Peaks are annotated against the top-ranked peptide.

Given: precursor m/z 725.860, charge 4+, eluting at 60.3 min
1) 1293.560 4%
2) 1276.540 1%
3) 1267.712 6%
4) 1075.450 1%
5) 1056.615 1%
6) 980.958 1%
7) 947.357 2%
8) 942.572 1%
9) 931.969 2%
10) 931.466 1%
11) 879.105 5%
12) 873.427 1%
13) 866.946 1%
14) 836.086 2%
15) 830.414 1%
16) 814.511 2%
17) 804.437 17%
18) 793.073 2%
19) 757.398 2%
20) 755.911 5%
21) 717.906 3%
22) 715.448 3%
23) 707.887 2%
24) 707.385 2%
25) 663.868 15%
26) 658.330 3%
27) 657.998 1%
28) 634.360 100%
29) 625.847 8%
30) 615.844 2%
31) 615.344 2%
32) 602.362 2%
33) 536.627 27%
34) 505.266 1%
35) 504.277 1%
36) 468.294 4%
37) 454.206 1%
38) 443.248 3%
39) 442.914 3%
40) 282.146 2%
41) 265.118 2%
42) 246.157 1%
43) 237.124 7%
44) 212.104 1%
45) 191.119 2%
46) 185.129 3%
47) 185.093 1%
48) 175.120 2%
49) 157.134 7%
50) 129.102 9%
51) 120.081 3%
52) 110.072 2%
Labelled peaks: 536.627 is y15 3+ | 804.437 is y15 2+ | 663.868 is y12 2+ | 755.911 is y14 2+ | 468.294 is y4 | 1293.560 is b12 | 443.248 is y12 3+ iso1 | 120.081 is Imm-F | 442.914 is y12 3+ | 175.120 is y1 | 707.887 is y13 2+ iso1 | 191.119 is a2 | 615.844 is y11 2+ iso1 | 707.385 is y13 2+ | 615.344 is y11 2+ | 110.072 is Imm-H | 282.146 is internal PPS | 1276.540 is b12-NH3 | 504.277 is y14 3+
Candidate peptides:
  AFKPEETSSNSDPPSPPVLNNSHPVPR | highly likely
Molecular formula: C126H194N36O43 | Protein match: Zinc finger C3H1 domain-containing protein (ZFC3H1, O60293) | Position in protein: 641-667 | Residues the ladder does not order: A1-D12, P17-H23, P24-P26
Further peaks fit a co-eluting peptide: AIPNNQVLGKIER (2+, m/z 726.42): 185.129 is b2 | 602.362 is y5 | 715.448 is y6 | 814.511 is y7 | 942.572 is y8 | 1056.615 is y9 | 1267.712 is y11

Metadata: The specimen is from Homo sapiens. The sample: strain: K562; material: cytoplasmic fraction; extract: total protein; method: nanoLC-MS/MS Q Exactive Plus, data-dependent. Protease: trypsin. Fragmentation by HCD.